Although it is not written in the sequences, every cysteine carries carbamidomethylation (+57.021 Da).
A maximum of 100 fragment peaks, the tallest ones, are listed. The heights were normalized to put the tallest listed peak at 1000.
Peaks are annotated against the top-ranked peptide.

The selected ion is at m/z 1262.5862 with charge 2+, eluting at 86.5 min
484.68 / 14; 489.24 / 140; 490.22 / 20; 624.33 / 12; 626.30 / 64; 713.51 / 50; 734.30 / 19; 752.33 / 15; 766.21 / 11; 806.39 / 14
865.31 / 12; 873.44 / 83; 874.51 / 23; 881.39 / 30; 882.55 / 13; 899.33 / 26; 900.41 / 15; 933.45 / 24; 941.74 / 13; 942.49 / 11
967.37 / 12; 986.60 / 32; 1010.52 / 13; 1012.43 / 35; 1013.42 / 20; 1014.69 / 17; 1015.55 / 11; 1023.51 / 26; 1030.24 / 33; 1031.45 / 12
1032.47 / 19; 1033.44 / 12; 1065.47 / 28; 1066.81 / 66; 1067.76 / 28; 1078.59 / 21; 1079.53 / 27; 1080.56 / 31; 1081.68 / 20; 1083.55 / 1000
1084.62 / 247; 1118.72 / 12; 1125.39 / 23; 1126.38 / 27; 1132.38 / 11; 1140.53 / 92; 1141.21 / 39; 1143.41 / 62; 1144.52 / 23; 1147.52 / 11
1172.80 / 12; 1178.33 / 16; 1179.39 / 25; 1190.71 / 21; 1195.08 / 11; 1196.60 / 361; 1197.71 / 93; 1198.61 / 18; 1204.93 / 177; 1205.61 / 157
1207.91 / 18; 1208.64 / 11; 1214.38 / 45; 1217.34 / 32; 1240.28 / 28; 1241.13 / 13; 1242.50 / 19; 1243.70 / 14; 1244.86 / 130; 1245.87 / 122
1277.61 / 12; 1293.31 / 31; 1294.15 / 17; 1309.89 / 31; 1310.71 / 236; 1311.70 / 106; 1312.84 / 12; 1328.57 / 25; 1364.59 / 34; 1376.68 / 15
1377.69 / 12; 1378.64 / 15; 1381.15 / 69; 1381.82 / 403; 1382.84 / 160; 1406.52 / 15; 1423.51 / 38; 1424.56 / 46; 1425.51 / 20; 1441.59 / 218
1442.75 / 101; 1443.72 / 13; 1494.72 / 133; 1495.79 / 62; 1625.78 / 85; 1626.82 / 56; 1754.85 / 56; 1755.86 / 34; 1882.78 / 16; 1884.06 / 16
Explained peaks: y4 = 489.24, y4 13C = 490.22, y5 = 626.30, y6 = 713.51, y7 = 873.44, y7 13C = 874.51, b7-H2O = 881.39, b7-H2O 13C = 882.55, b7 = 899.33, b7 13C = 900.41, y8 = 986.60, b8-H2O = 1012.43, b8-H2O 13C = 1013.42, y17(2+) = 1023.51, b8 = 1030.24, y9-H2O = 1065.47, y9 = 1083.55, y9 13C = 1084.62, b9-H2O = 1125.39, b9-NH3 = 1126.38, y19(2+) = 1140.53, b9 = 1143.41, b9 13C = 1144.52, y10 = 1196.60, y10 13C = 1197.71, y20(2+) = 1204.93, b10 = 1214.38, y11 = 1310.71, y11 13C = 1311.70, b11 = 1328.57, y12-NH3 = 1364.59, y12 = 1381.82, y12 13C = 1382.84, b12-H2O = 1423.51, b12-NH3 = 1424.56, b12-NH3 13C = 1425.51, b12 = 1441.59, b12 13C = 1442.75, y13 = 1494.72, y13 13C = 1495.79, y14 = 1625.78, y14 13C = 1626.82, y15 = 1754.85, y15 13C = 1755.86
Peptide: DEFSYQEMIANLPLCSHPNPR[Label:13C(6)], probability 99%
Molecular formula: C103[13C]6H164N30O35S2; Theoretical neutral mass: 2523.1618 Da; Share of listed intensity explained: 76%; Bond coverage: 15 of 20; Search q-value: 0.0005; Source protein: Spermidine synthase (Srm, Q64674); Order not shown by the fragments: F3-S4, Y5-Q6, P18-R21

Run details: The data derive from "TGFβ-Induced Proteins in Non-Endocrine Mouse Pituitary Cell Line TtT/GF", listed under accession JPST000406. Organism of origin: Mus musculus. Conditions of this sample: strain: TtT/GF; material: cultured cells; silac mix: vehicle (light) and SB431542 TGFβ receptor I inhibitor (heavy); fraction: fraction 4. The proteins had been digested by trypsin. The instrument was LTQ Orbitrap. Fragments were measured at unit resolution, so match them within 0.5 m/z.